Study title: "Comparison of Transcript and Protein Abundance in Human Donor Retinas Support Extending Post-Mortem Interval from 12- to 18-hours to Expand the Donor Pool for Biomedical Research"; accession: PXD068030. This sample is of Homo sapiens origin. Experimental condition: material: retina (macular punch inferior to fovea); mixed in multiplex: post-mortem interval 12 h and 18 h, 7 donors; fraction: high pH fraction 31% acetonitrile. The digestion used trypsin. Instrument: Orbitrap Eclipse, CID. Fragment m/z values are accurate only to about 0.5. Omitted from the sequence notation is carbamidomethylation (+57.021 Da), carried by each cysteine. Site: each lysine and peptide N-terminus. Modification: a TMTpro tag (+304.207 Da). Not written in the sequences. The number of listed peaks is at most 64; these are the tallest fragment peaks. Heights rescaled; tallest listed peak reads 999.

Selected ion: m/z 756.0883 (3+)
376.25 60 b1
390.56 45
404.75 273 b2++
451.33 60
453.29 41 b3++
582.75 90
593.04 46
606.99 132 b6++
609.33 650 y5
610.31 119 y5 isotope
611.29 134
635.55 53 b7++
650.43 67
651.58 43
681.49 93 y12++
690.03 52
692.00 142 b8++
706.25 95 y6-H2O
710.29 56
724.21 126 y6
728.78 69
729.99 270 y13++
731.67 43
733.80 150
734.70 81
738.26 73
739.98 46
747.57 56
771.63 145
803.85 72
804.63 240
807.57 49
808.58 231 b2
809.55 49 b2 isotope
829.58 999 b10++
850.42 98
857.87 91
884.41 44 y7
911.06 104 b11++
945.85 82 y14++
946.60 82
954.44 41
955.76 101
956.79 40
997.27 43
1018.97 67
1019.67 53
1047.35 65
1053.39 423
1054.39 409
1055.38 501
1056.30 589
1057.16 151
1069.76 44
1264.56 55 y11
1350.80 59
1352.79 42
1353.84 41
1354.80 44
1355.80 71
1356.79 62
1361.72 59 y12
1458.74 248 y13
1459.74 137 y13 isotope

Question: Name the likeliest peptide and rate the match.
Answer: AKPPPLGLCDYPSSR, probability 99%